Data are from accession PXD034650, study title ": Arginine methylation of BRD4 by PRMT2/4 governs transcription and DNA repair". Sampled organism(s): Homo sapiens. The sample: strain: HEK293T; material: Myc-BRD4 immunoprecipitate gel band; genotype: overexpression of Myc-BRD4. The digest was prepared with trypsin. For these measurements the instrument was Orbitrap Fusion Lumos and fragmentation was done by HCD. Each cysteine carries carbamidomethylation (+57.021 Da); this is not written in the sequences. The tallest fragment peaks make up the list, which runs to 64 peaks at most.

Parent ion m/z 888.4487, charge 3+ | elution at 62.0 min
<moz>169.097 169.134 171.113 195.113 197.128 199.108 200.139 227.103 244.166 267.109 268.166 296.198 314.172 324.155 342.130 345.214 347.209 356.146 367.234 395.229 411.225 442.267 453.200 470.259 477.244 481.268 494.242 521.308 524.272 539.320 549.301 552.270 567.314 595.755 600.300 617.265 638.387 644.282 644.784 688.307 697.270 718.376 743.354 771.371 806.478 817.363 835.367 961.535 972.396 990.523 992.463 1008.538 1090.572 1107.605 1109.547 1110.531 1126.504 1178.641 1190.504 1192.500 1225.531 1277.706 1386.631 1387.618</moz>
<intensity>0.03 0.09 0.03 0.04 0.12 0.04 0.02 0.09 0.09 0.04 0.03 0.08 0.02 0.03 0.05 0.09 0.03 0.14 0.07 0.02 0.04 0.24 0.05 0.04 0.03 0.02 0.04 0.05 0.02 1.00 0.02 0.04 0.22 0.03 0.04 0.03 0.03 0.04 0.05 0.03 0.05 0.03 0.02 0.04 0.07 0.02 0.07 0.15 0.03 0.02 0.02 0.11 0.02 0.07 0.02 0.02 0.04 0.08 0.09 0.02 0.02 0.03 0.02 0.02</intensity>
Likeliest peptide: FAKM(ox)PDEPEEPVVAVSS(fo)PAVPPPTK
P(correct): 45%
Other candidates: FAKM(ox)PDEPEEPVVAVS(fo)SPAVPPPTK 45%
The peaks do not settle the modification site.
Organism: Homo sapiens
Annotated peaks for the leading candidate: {"169.097": "PA internal", "169.134": "PV-CO internal", "171.113": "VA internal", "195.113": "PP internal", "197.128": "PV internal", "199.108": "PT internal", "200.139": "AK internal", "227.103": "EP internal", "268.166": "PAV internal", "296.198": "PVV internal", "342.130": "PDE internal", "345.214": "y3", "347.209": "b3", "356.146": "EPE internal", "367.234": "PVVA internal", "395.229": "y8-NH3²⁺", "442.267": "y4", "453.200": "PEEP internal", "494.242": "b4", "521.308": "y5-H2O", "539.320": "y5", "552.270": "PEEPV internal", "595.755": "b10²⁺", "638.387": "y6", "644.282": "b11²⁺", "644.784": "b11²⁺ M+1", "688.307": "b6-H2O", "697.270": "PDEPEE internal", "743.354": "b13²⁺", "771.371": "b7-CH4SO", "806.478": "y8", "817.363": "b7-H2O", "835.367": "b7", "990.523": "y10-H2O", "1008.538": "y10", "1090.572": "y11-NH3", "1107.605": "y11", "1126.504": "b10-CH4SO", "1178.641": "y12", "1190.504": "b10", "1277.706": "y13", "1386.631": "b12"}